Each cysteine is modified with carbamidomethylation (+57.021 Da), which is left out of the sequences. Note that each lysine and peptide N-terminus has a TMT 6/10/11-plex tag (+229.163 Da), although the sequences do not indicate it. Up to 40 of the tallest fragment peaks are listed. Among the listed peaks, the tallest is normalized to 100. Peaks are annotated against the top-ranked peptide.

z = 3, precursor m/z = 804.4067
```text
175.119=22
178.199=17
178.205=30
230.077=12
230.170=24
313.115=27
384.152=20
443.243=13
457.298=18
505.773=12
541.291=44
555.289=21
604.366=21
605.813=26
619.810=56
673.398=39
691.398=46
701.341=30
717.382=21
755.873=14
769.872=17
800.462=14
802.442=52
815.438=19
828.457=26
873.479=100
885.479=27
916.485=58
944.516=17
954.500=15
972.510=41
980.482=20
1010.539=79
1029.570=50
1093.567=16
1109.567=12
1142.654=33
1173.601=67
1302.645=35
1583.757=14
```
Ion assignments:
mz,ion
175.119,y1
673.398,y6
802.442,y7
873.479,y8
1010.539,y9
505.773,y9²⁺
1173.601,y10
1302.645,y11
1583.757,y14
457.298,b2
604.366,b3
691.398,b4
828.457,b5
885.479,b6
443.243,b6²⁺
972.510,b7
1109.567,b8
555.289,b8²⁺
619.810,b9²⁺
701.341,b10²⁺
769.872,b11²⁺
954.500,b7-H2O
800.462,a5
944.516,a7
230.170,cleaved tag
Proposed peptides:
1) LNFSHGSHEYHAESIANIR (almost certain)
Monoisotopic mass: 2410.1981 Da
Share of listed intensity explained: 67%
Cleavages seen: 13 of 18
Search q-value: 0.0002
From protein: Pyruvate kinase PKLR (Pklr, P53657)
Order not shown by the fragments: L1-N2, S14-I18

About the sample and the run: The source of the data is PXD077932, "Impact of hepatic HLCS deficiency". Sample origin: Mus musculus. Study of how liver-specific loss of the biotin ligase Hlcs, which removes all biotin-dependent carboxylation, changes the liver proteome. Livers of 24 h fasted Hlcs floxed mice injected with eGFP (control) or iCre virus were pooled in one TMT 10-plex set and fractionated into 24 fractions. Conditions of this sample: run type: fraction series; material: liver; genotype: Hlcs floxed; time: 24 h fasted; tmt mix: eGFP-injected control and iCre-injected Hlcs liver knockout; fraction: 4. Digestion enzyme: trypsin. Instrument = Orbitrap Fusion Lumos; fragmentation = HCD.